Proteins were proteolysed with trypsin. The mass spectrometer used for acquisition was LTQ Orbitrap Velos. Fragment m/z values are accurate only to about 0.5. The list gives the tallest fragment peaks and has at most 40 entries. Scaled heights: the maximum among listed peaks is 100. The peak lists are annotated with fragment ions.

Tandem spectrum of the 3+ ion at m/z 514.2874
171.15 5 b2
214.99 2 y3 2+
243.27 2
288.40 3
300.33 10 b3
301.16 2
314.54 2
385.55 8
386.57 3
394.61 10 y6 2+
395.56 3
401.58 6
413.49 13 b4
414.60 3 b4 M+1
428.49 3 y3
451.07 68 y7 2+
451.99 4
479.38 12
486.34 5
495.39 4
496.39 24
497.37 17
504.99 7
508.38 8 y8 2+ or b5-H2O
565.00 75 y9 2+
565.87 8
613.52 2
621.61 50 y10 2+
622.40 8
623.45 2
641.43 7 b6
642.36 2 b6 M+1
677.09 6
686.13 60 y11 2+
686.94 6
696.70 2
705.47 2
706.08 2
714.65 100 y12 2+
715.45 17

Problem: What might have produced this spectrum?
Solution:
- IGEILDIPFDRPR - 0.99

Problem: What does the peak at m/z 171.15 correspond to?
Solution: m/z 171.15 is identified as b2, representing the first 2 residues (IG), charge 1+.

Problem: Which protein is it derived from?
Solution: Nitrate transport protein NrtD (nrtD, P73449), residues 233 to 245.